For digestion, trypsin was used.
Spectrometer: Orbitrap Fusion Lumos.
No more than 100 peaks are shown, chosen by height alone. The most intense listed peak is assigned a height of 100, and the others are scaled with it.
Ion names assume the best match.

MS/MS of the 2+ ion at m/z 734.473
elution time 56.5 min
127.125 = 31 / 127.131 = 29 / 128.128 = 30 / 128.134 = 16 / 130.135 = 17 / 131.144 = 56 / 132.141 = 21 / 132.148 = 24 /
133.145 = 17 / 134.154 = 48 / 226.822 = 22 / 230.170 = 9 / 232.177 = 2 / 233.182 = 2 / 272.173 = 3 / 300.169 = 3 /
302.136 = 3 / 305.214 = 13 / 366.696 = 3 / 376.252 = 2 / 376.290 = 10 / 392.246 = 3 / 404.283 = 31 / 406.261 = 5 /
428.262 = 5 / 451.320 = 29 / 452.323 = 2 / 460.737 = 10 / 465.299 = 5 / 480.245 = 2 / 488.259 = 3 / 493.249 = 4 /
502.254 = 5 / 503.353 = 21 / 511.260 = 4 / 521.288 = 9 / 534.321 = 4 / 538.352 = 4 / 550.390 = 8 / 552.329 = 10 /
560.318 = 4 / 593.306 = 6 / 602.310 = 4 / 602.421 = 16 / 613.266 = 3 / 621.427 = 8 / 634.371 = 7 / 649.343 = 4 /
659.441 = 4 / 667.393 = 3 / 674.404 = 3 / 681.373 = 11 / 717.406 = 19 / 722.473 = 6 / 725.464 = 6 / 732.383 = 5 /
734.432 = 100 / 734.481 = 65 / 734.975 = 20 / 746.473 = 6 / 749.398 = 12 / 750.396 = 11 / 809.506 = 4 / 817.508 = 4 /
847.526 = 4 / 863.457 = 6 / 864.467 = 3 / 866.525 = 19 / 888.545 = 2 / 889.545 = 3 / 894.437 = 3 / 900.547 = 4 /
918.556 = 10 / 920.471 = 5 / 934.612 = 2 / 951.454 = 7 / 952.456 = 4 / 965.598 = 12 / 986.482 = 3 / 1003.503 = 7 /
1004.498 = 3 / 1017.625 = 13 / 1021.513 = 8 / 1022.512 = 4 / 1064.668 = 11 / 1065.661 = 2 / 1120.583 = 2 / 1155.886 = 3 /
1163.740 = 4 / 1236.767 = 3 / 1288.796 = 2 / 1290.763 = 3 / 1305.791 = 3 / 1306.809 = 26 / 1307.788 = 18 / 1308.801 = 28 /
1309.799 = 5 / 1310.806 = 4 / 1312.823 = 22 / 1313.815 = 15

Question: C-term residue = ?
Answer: K, lysine.

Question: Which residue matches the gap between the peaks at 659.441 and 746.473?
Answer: The gap equals 87.032 and corresponds to serine (S), which has a residue mass of 87.032.

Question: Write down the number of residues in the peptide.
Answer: The peptide is 9 residues long.

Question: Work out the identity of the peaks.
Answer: 451.320 is y_1, 550.390 is y_2, 621.427 is y_3, 722.473 is y_4, 809.506 is y_5, 866.525 is y_6, 965.598 is y_7, 1064.668 is y_8, 404.283 is b_1, 503.353 is b_2, 602.421 is b_3, 659.441 is b_4, 746.473 is b_5, 847.526 is b_6, 918.556 is b_7, 1017.625 is b_8, 900.547 is b_7-H2O, 376.290 is a_1, 725.464 is parent-H2O++, 305.214 is tag ion, 127.125 is reporter ion, 127.131 is reporter ion, 128.128 is reporter ion, 128.134 is reporter ion, 130.135 is reporter ion, 131.144 is reporter ion, 132.141 is reporter ion, 132.148 is reporter ion, 133.145 is reporter ion, 134.154 is reporter ion, 452.323 is y_1 iso1

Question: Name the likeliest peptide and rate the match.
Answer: [TMTpro]-VVVGSTAVK[TMTpro]
Confidence: near certain
Probable co-eluting peptide: [TMTpro]-TENTIETGVGYSTDVGPR (3+), giving 272.173 is y_2, 428.262 is y_4, 750.396 is b_4, 894.437 is y_8, 951.454 is y_9